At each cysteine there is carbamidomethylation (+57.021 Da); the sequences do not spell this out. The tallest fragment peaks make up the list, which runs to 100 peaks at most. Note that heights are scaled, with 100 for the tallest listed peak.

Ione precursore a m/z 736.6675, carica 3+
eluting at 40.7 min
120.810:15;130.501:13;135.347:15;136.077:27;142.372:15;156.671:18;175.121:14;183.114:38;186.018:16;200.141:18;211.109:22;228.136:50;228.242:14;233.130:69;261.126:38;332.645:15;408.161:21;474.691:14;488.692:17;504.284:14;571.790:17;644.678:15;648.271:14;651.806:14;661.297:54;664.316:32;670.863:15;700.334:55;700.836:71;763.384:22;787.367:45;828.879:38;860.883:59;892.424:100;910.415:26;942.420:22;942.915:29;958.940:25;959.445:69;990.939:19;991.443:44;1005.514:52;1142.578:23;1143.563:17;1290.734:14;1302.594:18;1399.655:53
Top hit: INPYM[Oxidation]SSPCHIEVCLSER [99%]
Mods: oxidation on M5
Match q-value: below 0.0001
Source protein: Large ribosomal subunit protein uL22 (LOC113503318, A0A7E5WJV7)
Residues: 136-153
Identified fragments: {"136.077": "immonium Y", "175.121": "y1+", "200.141": "a2+", "211.109": "b2-NH3+", "228.136": "b2+", "233.130": "int PY-CO", "261.126": "int PY", "408.161": "int PYM[Oxidation]", "504.284": "y4+", "571.790": "y9++", "651.806": "y10++", "664.316": "y5+", "700.334": "y11++", "700.836": "y11++ 13C", "763.384": "y6+", "787.367": "y13++", "828.879": "y14-CH4SO++", "860.883": "y14++", "892.424": "y7+", "910.415": "y15-CH4SO++", "942.420": "y15++", "942.915": "y15++ 13C", "958.940": "y16-CH4SO++", "990.939": "y16++", "991.443": "y16++ 13C", "1005.514": "y8+", "1142.578": "y9+", "1302.594": "y10+", "1399.655": "y11+"}

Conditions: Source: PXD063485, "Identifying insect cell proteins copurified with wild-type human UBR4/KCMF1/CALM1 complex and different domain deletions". Sample from Trichoplusia ni. Experimental condition: strain: High Five cells; material: purified recombinant human UBR4/KCMF1/CALM1 complex with copurified insect proteins; extract: HisTrap affinity and size-exclusion purification. The enzyme used for digestion was trypsin. The peptide ions were fragmented by HCD; the mass spectrometer was Orbitrap Exploris 480.